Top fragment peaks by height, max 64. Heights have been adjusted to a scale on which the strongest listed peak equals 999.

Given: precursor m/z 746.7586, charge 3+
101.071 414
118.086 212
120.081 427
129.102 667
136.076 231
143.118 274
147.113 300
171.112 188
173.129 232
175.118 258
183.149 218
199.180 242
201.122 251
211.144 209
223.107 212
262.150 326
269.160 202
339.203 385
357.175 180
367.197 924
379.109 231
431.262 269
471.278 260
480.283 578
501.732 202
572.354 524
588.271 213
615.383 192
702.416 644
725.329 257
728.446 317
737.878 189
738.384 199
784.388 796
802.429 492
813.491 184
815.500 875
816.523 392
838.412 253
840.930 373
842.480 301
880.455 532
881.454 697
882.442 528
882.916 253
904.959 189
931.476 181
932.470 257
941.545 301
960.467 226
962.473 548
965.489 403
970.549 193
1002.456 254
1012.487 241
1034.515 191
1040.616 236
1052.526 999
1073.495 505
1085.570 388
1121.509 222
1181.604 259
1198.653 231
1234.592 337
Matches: {"ILKVDPFQVLDQNGVGQLVR": "fairly high, 90%"}
Formula: C101H168N28O29 | Error: +0.3 ppm | Share of listed intensity explained: 19% | Bond coverage: 9 of 19 | Neutral mass: 2237.254 Da | Order taken from the database: I1-F7, G14-V15, G16-V19
Assigned peaks: 101.071: imm. Q, 120.081: imm. F, 175.118: y1, 199.180: a2, 471.278: b8++, 572.354: y5, 728.446: y7, 813.491: b7, 842.480: y8, 941.545: b8, 970.549: y9, 1040.616: b9, 1085.570: y10, 1198.653: y11
Probable co-eluting peptide: M[Oxidation]AC[Carbamidomethyl]PDM[Oxidation]TLEQNVLSALGQVK/3 at m/z 746.36, with 147.113: y1, 379.109: b3, 431.262: y4, 615.383: y6, 702.416: y7, 815.500: y8

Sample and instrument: Proteins were subjected to digestion with trypsin. Precursors were fragmented using HCD; instrument: Orbitrap Exploris 480.